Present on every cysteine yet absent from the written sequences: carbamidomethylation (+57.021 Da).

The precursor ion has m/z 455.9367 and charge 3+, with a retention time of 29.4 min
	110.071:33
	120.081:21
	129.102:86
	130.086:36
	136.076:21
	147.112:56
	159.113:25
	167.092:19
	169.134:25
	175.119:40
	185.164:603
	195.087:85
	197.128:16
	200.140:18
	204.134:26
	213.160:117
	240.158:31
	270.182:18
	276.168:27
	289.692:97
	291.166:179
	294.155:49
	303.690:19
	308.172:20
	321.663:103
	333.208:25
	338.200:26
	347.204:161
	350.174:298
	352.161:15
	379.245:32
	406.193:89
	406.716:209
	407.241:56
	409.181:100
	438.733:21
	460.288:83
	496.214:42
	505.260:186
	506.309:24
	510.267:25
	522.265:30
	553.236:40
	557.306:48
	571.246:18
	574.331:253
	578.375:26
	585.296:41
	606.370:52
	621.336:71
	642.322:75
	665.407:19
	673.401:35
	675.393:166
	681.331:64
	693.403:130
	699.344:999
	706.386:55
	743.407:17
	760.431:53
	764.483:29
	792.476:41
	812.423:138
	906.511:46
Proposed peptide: PVRGPVSVNLATR (0.99)
Modified residues: none
Theoretical neutral mass: 1364.7888 Da
Mass error: -0.4 ppm
Bonds covered: 8 of 12
Protein match: Cupin type-2 domain-containing protein (SMACR_07932, A0A8S8ZHA2)
Species: Sordaria macrospora
Observed mass: 1364.788 Da
Residues the ladder does not order: P1-V2, R3-V6
Assigned peaks: 169.134 -> a2+, 175.119 -> y1+, 197.128 -> b2+, 276.168 -> y2+, 303.690 -> b6++, 338.200 -> b7-H2O++, 347.204 -> y3+, 460.288 -> y4+, 557.306 -> y5-NH3+, 574.331 -> y5+, 578.375 -> a6+, 606.370 -> b6+, 665.407 -> a7+, 673.401 -> y6+, 675.393 -> b7-H2O+, 693.403 -> b7+, 743.407 -> y7-NH3+, 760.431 -> y7+, 764.483 -> a8+, 792.476 -> b8+, 906.511 -> b9+

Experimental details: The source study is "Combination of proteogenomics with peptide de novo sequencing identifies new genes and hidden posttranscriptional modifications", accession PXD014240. organism=Sordaria macrospora. Conditions of this sample: strain: R19027 (wild type); genotype: wild type; genome: PRJNA391581; material: mycelium; time: 7 days; medium: BMM liquid medium; method: trypsin digestion, pH 8. Protease for the digest: trypsin.